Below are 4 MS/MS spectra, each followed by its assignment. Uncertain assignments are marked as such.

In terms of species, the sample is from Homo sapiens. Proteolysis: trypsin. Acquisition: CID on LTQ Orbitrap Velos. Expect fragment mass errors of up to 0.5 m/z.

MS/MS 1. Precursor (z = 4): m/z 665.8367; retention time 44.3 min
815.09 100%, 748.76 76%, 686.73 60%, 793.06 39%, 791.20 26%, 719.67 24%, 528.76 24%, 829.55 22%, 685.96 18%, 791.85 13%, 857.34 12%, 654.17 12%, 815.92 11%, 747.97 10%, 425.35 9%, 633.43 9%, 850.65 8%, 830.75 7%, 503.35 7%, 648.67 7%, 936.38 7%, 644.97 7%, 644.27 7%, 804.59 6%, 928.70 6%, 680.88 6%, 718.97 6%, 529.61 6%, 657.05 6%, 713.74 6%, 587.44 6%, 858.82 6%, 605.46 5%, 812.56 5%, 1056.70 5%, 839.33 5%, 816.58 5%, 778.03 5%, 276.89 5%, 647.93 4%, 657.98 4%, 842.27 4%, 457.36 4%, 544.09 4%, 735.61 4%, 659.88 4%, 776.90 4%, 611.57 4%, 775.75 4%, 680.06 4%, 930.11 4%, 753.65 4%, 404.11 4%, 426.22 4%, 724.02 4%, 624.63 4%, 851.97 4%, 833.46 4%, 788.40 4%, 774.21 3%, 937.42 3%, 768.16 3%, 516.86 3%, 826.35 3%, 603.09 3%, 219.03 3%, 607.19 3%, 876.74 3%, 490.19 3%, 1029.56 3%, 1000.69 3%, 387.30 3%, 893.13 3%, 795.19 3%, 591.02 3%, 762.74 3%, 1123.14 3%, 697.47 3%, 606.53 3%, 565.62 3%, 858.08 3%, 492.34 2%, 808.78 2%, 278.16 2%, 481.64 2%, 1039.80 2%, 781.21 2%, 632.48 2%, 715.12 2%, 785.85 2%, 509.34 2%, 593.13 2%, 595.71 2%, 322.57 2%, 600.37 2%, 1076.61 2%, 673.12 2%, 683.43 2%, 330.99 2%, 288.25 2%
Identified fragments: 528.76 y9(2+) or y13(3+), 791.85 y13(2+), 1056.70 y9
What it could be:
#1 SFTEKWALNNHM[Oxidation]KLHTGEKPFK picked at isotope +1 - moderate
#2 SFTEKWALN[Deamidated]NHM[Oxidation]KLHTGEKPFK - very weak

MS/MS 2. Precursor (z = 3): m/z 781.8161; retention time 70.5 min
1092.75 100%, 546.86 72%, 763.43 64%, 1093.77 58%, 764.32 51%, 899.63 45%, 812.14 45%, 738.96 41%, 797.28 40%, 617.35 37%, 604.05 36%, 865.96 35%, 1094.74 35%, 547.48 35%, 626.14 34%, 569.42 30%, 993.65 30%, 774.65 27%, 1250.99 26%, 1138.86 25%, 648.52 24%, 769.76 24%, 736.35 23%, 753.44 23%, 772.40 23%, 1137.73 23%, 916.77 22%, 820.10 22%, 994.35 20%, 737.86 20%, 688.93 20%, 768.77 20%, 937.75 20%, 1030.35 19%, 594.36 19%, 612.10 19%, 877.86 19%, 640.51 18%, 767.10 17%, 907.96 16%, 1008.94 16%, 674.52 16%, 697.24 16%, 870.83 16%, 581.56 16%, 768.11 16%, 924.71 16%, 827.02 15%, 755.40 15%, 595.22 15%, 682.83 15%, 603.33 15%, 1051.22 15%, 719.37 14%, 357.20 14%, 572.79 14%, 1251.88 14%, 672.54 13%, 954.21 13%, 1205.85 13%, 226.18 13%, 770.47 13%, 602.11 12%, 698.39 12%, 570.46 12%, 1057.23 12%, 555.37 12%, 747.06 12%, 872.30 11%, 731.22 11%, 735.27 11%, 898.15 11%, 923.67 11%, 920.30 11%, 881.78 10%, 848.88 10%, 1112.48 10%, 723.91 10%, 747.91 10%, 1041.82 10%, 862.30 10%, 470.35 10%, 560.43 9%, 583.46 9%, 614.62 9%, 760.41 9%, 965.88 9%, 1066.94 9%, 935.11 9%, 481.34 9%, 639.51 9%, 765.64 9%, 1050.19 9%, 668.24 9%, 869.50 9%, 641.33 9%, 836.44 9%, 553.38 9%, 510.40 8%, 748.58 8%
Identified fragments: 1092.75 y10, 546.86 y10(2+), 1093.77 y10 M+1, 865.96 y17(2+), 626.14 b13(2+), 569.42 y5 or b12(2+), 993.65 b20(2+), 1137.73 b12, 916.77 y18(2+), 1030.35 y20(2+), 640.51 y6, 674.52 b14(2+), 924.71 b9, 357.20 y3, 1205.85 y11, 226.18 y2-H2O, 881.78 y8, 470.35 y4, 641.33 y6 M+1
What it could be:
#1 LLGKVTIAQGGVLPNIQAVLLPK picked at isotope +1 - strong
Modifications: none
Residues whose order the peaks leave open: L1-G3, K4-V5, I7-Q9, G10-V12, I16-Q17, A18-V19, L21-K23

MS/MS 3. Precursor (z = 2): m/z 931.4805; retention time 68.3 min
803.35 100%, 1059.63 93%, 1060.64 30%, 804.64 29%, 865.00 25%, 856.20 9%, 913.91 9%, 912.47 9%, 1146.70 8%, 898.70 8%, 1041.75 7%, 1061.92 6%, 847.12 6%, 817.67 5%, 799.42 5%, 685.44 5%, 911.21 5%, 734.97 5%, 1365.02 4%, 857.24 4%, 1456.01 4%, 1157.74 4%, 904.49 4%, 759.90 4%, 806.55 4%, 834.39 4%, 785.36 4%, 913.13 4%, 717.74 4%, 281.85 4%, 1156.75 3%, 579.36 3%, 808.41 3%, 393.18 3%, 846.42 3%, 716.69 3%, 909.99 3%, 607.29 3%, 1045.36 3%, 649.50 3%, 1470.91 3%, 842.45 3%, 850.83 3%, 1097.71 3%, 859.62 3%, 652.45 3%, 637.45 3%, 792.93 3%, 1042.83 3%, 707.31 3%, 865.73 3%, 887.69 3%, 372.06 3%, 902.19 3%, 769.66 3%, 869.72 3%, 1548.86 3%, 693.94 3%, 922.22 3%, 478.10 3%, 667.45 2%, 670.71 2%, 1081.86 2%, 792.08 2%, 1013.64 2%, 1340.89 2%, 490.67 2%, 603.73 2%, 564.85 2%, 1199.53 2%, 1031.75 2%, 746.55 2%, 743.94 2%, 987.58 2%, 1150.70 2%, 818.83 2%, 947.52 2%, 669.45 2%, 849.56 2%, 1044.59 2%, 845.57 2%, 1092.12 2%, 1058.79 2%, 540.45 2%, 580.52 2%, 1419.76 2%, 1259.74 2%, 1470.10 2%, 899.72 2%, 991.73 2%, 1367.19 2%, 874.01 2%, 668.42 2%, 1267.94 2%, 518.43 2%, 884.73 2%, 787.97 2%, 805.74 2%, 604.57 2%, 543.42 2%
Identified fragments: 803.35 y8, 1059.63 b10, 1060.64 b10 M+1, 865.00 b17(2+), 856.20 b17-H2O(2+), 912.47 b9-H2O, 1146.70 y11, 1041.75 b10-H2O, 817.67 b8, 1456.01 b14, 1156.75 b11, 716.69 b7, 1042.83 b10-H2O M+1, 1340.89 b13, 818.83 b8 M+1
What it could be:
#1 AAHLPLLTIEPPSDSSVD - very strong
Modifications: none
Error: -0.2 ppm
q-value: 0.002
Specificity: one end was not made by the enzyme
Residues whose order the peaks leave open: A1-L7, I9-E10, P12-S13, S15-V17

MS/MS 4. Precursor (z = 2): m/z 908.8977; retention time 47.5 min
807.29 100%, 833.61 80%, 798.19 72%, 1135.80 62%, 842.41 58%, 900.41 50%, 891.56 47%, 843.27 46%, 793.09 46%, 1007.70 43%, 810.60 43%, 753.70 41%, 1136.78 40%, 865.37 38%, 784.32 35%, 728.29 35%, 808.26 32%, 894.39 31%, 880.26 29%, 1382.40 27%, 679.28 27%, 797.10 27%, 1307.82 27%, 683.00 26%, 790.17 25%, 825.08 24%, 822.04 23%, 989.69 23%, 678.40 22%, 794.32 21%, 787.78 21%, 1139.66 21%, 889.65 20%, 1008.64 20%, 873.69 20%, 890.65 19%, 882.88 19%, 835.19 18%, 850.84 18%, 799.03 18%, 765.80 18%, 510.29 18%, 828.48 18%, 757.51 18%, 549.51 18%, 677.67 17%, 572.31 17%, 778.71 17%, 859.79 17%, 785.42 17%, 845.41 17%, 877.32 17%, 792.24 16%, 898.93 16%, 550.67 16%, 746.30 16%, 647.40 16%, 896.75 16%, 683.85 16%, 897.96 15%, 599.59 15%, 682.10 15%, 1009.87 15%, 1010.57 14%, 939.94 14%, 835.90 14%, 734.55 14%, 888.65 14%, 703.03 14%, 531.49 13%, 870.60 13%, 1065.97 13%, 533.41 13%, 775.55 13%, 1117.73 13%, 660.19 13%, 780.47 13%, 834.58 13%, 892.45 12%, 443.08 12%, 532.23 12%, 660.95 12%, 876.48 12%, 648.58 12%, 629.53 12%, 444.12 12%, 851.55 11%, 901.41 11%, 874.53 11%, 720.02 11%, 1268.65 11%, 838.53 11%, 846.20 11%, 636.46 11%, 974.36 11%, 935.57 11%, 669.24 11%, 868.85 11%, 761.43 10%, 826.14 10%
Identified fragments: 807.29 b15(2+) or b7, 1135.80 b10, 1007.70 b9, 810.60 y8, 1136.78 b10 M+1, 728.29 b13(2+), 1307.82 b12, 989.69 b9-H2O, 678.40 b6, 1139.66 y11, 889.65 b8-NH3, 1008.64 b9 M+1, 510.29 y5, 549.51 b5, 1010.57 y10, 888.65 b8-H2O, 531.49 b5-H2O, 1117.73 b10-H2O, 1268.65 y12
What it could be:
#1 GHQLLEEVTQGDM[Oxidation]SAAD - very strong
Modifications: oxidation on M13
Error: -7.5 ppm
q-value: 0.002
Specificity: one end was not made by the enzyme
Residues whose order the peaks leave open: G1-L5, V8-T9, G11-D12, S14-D17